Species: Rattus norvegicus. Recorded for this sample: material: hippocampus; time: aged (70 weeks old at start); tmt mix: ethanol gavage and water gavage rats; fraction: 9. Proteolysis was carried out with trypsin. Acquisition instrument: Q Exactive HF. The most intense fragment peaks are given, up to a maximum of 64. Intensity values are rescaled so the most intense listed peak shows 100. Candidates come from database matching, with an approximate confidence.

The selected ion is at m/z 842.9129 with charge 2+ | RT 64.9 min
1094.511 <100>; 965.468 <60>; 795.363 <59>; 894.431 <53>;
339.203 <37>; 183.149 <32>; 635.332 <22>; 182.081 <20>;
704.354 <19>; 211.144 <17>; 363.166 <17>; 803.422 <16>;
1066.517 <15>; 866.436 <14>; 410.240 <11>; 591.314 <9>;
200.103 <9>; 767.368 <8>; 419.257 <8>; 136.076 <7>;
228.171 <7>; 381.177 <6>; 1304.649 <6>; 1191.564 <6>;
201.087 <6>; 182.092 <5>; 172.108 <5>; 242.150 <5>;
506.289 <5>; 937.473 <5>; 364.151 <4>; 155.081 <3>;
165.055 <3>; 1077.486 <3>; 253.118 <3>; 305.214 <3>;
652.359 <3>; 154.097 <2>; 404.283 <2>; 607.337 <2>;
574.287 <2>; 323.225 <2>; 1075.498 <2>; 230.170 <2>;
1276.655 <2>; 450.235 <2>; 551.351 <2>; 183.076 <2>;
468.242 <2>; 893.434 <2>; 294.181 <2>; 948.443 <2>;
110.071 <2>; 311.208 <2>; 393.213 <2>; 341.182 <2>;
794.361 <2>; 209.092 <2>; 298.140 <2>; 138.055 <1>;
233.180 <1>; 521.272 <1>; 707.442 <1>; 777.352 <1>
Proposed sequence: (+304.21)-NSEC(+57.02)VAEPIQAY (prob. 99%)
Mods: a TMTpro tag on the N-terminus and carbamidomethylation on C4 | Monoisotopic mass: 1683.8099 Da | Mass error: +0.8 ppm | Matched intensity: 86% | Bonds covered: 11 of 11 | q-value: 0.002 | Protein: Xaa-Pro aminopeptidase 1 (Xpnpep1, O54975) | Species: Rattus norvegicus | Observed mass: 1683.811 Da | Specificity: one end was not made by the enzyme | Residues whose order the peaks leave open: none
Fragment annotation: 1094.511 = b7, 965.468 = b6, 795.363 = b4, 894.431 = b5, 339.203 = internal PIQ, 183.149 = internal PI-CO, 635.332 = b3, 182.081 = y1, 211.144 = internal PI, 363.166 = y3-H2O, 1066.517 = a7, 866.436 = a5, 410.240 = internal PIQA, 591.314 = y5, 200.103 = internal QA, 767.368 = a4, 419.257 = b1, 136.076 = imm. Y, 381.177 = y3, 1304.649 = b9, 1191.564 = b8, 201.087 = internal AE, 172.108 = internal QA-CO, 242.150 = internal IQ, 506.289 = b2, 937.473 = a6, 364.151 = y3-NH3, 1077.486 = b7-NH3, 253.118 = y2, 305.214 = tag ion, 607.337 = a3, 574.287 = y5-NH3, 1276.655 = a9, 183.076 = internal AE-H2O, 468.242 = internal EPIQ, 948.443 = b6-NH3, 298.140 = internal AEP, 777.352 = b4-H2O